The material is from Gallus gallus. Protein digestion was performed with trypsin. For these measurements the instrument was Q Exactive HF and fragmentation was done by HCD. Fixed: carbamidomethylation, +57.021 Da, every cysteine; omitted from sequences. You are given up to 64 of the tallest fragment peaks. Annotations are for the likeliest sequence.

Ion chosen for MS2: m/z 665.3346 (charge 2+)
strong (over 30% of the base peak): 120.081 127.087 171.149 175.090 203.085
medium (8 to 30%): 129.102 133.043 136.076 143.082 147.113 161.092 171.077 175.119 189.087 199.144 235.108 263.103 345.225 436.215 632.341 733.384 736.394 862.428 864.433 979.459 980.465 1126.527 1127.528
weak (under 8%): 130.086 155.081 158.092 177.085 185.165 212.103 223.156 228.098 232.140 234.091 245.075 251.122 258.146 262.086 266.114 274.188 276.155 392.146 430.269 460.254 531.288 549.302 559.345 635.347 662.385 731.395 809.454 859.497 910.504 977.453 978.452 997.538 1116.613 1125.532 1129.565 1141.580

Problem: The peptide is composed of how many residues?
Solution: Peptide length = 13 residues.

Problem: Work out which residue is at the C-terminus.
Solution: R, that is, arginine.

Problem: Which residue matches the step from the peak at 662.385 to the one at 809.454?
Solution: The match is phenylalanine (F): gap 147.069, residue mass 147.068.

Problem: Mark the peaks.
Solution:
120.081 → F immonium
175.119 → y1
436.215 → y4
171.077 → b2-H2O
161.092 → a2
189.087 → b2
662.385 → y6
549.302 → y5
531.288 → y5-H2O
1141.580 → y11
809.454 → y7
228.098 → b3-H2O
997.538 → y9
910.504 → y8
158.092 → y1-NH3

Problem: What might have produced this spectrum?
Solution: STGSSTFLISSSR
Estimated probability: 99%
Likely interfering peptide: AMFDETTADAVR/2 at m/z 663.80, with b2 203.085, y2 274.188, y3 345.225, y4 460.254, y6 632.341, y7 733.384, y8 862.428, y9 977.453